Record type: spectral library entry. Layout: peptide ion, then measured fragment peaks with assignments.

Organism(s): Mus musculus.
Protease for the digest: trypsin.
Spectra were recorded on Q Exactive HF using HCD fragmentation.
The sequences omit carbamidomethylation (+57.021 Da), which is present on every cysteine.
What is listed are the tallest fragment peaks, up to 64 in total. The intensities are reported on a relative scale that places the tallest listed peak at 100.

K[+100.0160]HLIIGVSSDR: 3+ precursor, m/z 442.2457
110.072 20 immonium H
116.071 4
120.081 14
129.102 38 internal-GV-CO
130.086 6
136.076 8
140.143 4
147.113 7
149.045 8
152.108 4
157.097 6 internal-GV
158.092 7 y1-NH3+
159.091 4
167.055 8
175.119 51 y1+
175.135 4
184.097 13
187.108 8 internal-VS
199.180 6
201.123 4 a1+
203.119 5
204.134 7
215.103 5
216.329 34
221.084 12
224.158 5
232.608 5 y4++
239.094 20
251.149 8 internal-HL
266.161 6
273.119 11 y2-NH3+
279.145 9
282.678 12
290.145 8 y2+
299.061 5
304.675 5
344.977 9
348.167 6 b2-H2O+
355.069 4
359.028 6
360.029 8
360.150 4 y3-NH3+
364.235 6 internal-HLI
366.176 42 b2+
377.176 22 y3+
392.228 10
399.058 4
400.115 5
401.076 6
426.997 5
427.088 4
447.186 6 y4-NH3+
461.250 7 b3-H2O+
464.209 100 y4+
479.261 58 b3+
563.279 12 y5+
564.349 9 a4+
592.346 31 b4+
602.287 5 y6-H2O+
620.299 47 y6+
649.368 4
668.322 7
733.374 4
762.453 16 b6+
Posterior probability: 99%

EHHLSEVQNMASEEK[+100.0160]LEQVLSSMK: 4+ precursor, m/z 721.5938
101.071 22 immonium Q
102.055 20 a1+
104.053 17 immonium M
110.072 13 immonium H
120.081 15
129.066 12
129.102 28 y1-H2O+
130.086 13 y1-NH3+
136.076 11
147.076 6
147.113 27 y1+
183.113 8 internal-LS-H2O
184.097 100
201.123 8 internal-LS
215.139 8 internal-LE-CO
217.081 12 internal-SE
228.134 9 internal-VQ
240.098 11 internal-EQ-H2O
241.080 6
243.111 10
243.133 10 internal-LE
246.091 8 internal-NM
251.149 7 internal-HL
258.109 10 internal-EQ
267.108 10 b2+
278.153 14 y2+
339.166 10
340.147 11
346.124 7 internal-SEE
358.160 14 b6-H2O++
365.185 26 y3+
367.165 7 b6++
371.193 6 internal-LEQ
386.153 10 b3-H2O+
404.166 15 b3+
416.700 10 b7++
452.216 54 y4+
469.186 7
471.246 8 internal-EK[+100.0160]L
471.725 6 b8-H2O++
480.728 15 b8++
499.242 7 b4-H2O+
517.251 13 b4+
528.746 10 b9-H2O++
529.239 10 b9-NH3++
537.751 23 b9++
556.228 6
565.301 44 y5+
574.231 8 internal-SEEK[+100.0160]
586.273 7 b5-H2O+
603.272 11 b10++
638.788 6 b11++
664.372 25 y6+
715.312 13 b6-H2O+
733.328 16 b6+
775.403 11 y7-NH3+
792.428 23 y7+
811.354 6 b14++
814.384 7 b7-H2O+
832.393 16 b7+
903.456 9 y8-H2O+
921.470 34 y8+
960.457 9 b8+
1034.557 20 y9+
Posterior probability: 99%

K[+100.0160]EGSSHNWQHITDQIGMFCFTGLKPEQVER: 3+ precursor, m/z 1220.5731
110.072 13 immonium H
120.081 5 immonium F
129.102 11
175.119 33 y1+
184.097 18
216.602 6
304.162 9 y2+
330.166 8 a2+
345.141 5 internal-TDQ
358.161 9 b2+
403.230 6 y3+
531.288 14 y4+
578.818 7 y10++
632.281 5
646.278 15 b10++
652.354 5 y11++
698.313 6 a6+
702.820 10 b11++
726.309 12 b6+
732.370 8 y12++
753.341 6 b12++
757.384 100 y6+
805.906 8 y13++
806.407 9 y13++ iso1
810.859 13 b13++
819.371 7
840.351 11 b7+
866.381 5 b14-NH3++
874.886 21 b14++
875.387 25 b14++ iso1
885.480 28 y7+
899.934 10 y15++
900.433 12 y15++ iso1
917.432 4
931.428 8 b15++
931.927 10 b15++ iso1
951.430 4 b16-NH3++
959.938 14 b16++
960.439 18 b16++ iso1
998.593 5
1011.992 7 y17-NH3++
1020.505 7 y17++
1025.458 7 b17++
1026.442 12
1055.588 24 y9+
1099.492 5
1101.855 8
1128.551 7 y19++
1129.044 10 y19++ iso1
1154.489 10 b9+
1156.643 19 y10+
1185.584 5
1187.567 15
1214.901 10 precursor-NH3+++
1253.618 6 y21++
1254.115 11 y21++ iso1
1291.542 7 b10+
1303.702 11 y11+
1404.633 7 b11+
1463.736 10 y12+
1464.732 10 y12+ iso1
1468.207 4
1610.797 7 y13+
1798.864 8 y15+
Posterior probability: 99%

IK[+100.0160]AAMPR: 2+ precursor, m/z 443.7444
104.053 2 immonium M
110.071 4
112.087 2 immonium R-NH3
113.060 2
115.087 2
120.081 5
129.054 2
129.102 16
130.086 3
131.070 5
131.118 3
136.075 3
147.112 4
149.044 5
149.081 3
149.117 2
158.092 2 y1-NH3+
167.056 4
175.119 9 y1+
182.081 2
183.112 3
184.077 2
184.097 69
187.095 2
201.123 3
205.106 3
207.113 2
211.107 2
212.138 2
217.533 8
217.559 2
221.084 8
229.120 2
239.095 13
240.095 2
255.145 23 y2-NH3+
257.113 9
272.171 14 y2+
285.009 2
299.062 3
300.154 3 internal-K[+100.0160]A
304.682 2
314.208 3 a2+
325.173 2 b2-NH3+
342.202 13 b2+
344.977 3
359.027 3
371.190 4 internal-K[+100.0160]AA
373.006 2
378.198 2
386.183 3 y3-NH3+
387.199 6 y6++
399.059 2
401.072 2
403.211 6 y3+
409.205 3
413.238 4 b3+
427.218 3
474.249 24 y4+
474.324 2
544.315 3
545.285 100 y5+
673.380 7
773.396 27 y6+
Posterior probability: 99%